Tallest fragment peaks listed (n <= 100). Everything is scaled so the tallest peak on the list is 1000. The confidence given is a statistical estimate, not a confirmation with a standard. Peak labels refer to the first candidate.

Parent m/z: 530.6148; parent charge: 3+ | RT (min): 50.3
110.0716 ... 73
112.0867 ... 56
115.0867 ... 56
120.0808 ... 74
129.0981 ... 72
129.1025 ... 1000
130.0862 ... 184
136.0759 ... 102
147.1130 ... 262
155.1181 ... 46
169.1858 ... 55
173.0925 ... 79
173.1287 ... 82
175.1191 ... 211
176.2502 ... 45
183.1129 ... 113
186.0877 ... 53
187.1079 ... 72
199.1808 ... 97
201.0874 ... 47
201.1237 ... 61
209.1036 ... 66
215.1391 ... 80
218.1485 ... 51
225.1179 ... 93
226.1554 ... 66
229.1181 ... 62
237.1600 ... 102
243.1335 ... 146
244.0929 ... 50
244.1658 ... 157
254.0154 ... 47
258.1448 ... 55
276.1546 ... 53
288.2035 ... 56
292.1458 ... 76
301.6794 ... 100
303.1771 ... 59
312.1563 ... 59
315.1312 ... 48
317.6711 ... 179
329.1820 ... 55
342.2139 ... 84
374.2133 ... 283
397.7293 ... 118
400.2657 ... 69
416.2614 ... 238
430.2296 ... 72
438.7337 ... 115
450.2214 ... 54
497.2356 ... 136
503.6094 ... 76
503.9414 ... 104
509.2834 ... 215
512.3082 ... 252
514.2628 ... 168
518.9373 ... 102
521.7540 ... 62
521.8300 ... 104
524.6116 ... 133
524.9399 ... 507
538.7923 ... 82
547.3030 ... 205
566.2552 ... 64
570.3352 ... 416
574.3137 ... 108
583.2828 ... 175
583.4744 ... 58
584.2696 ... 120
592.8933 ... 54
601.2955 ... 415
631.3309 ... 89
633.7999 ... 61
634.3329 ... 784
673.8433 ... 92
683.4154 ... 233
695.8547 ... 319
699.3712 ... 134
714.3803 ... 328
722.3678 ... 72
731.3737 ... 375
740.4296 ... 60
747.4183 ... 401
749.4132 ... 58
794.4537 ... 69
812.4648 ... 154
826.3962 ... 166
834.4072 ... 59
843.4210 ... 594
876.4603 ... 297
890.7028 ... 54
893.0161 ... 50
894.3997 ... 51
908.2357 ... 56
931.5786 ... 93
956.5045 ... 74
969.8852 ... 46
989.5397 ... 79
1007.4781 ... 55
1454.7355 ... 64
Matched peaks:
| m/z | ion |
|---|---|
| 112.0867 | Imm-R-NH3 |
| 129.1025 | y1-H2O |
| 130.0862 | y1-NH3 |
| 147.1130 | y1 |
| 173.0925 | int AE-CO |
| 173.1287 | int SL-CO |
| 183.1129 | b2-NH3 |
| 186.0877 | int NA |
| 201.0874 | int AE |
| 201.1237 | int SL |
| 215.1391 | int LE-CO |
| 226.1554 | y2-H2O |
| 243.1335 | int LE |
| 244.0929 | int EN |
| 244.1658 | y2 |
| 292.1458 | b6-H2O++ |
| 312.1563 | b3-NH3 |
| 315.1312 | int AEN |
| 317.6711 | y5++ |
| 329.1820 | b3 |
| 342.2139 | y6-CH4SO++ |
| 374.2133 | y6++ |
| 400.2657 | y3 |
| 438.7337 | y7++ |
| 497.2356 | b5-NH3 |
| 509.2834 | precursor-CH4SO+++ |
| 514.2628 | b5 |
| 524.6116 | precursor-H2O+++ |
| 524.9399 | precursor-NH3+++ |
| 538.7923 | y9++ |
| 547.3030 | y4 |
| 570.3352 | y5-CH4SO |
| 574.3137 | y10++ |
| 583.2828 | b6-H2O |
| 584.2696 | b6-NH3 |
| 601.2955 | b6 |
| 631.3309 | y11++ |
| 634.3329 | y5 |
| 673.8433 | b12++ |
| 695.8547 | y12++ |
| 699.3712 | y13-CH4SO++ |
| 714.3803 | b7 |
| 722.3678 | b13++ |
| 731.3737 | y13++ |
| 747.4183 | y6 |
| 812.4648 | y7-CH4SO |
| 826.3962 | b8-NH3 |
| 843.4210 | b8 |
| 876.4603 | y7 |
| 956.5045 | b9 |
| 989.5397 | y8 |
Candidates, best first:
  KAENASLEISM[+15.9949]RPK (99%)
Chemical formula: C66H116N20O23S
Precursor mass error: -1.1 ppm
Intensity explained: 71%
Backbone bonds with an ion: 13 of 13
Protein: Su(Var)2-HP2, isoform A (Su(var)2-HP2, A1Z9S6)
Location: 1122-1135
Taxon: Drosophila melanogaster
Precursor neutral mass: 1588.823 Da

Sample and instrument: The sample comes from Drosophila melanogaster. Experimental condition: strain: S2R+; material: cells; genotype: control knockdown (lacZ dsRNA). Digestion protease: trypsin. Instrument: Q Exactive Plus (fragmentation by HCD).